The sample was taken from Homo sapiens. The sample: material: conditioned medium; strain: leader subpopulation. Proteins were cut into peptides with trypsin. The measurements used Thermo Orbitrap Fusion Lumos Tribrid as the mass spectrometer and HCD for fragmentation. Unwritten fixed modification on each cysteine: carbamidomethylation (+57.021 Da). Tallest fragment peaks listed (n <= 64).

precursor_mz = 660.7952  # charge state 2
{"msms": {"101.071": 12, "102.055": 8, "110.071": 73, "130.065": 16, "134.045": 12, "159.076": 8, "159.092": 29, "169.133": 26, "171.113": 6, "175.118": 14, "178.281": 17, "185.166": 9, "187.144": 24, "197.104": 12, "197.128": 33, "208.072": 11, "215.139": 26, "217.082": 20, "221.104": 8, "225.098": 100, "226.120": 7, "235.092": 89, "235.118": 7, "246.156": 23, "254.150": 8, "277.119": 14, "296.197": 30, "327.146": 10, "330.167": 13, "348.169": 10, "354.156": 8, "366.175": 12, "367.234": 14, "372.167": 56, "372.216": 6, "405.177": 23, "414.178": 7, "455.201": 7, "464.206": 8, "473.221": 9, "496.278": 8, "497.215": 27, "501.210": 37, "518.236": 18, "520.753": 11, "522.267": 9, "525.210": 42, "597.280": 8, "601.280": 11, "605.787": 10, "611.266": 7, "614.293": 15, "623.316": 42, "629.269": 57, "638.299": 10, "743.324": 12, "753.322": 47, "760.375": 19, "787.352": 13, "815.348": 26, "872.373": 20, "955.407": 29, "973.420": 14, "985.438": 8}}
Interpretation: SHFEQWGTLTD [0.99]
Modifications: none; Calculated monoisotopic mass: 1319.5782 Da; Observed mass: 1319.576 Da; Termini: one end was not made by the enzyme; Residues whose order the peaks leave open: S1-H2
Fragment assignments:
101.071  immonium Q
102.055  immonium E
110.071  immonium H
134.045  y1
159.076  GT internal
159.092  immonium W
187.144  TL-CO internal
197.104  a2
197.128  TL-H2O internal
215.139  TL internal
217.082  y2-H2O
225.098  b2
235.092  y2
277.119  FE internal
330.167  y3-H2O
354.156  b3-H2O
372.167  b3
405.177  FEQ internal
414.178  HFE internal
501.210  b4
629.269  b5
787.352  a6
815.348  b6
872.373  b7
955.407  b8-H2O
973.420  b8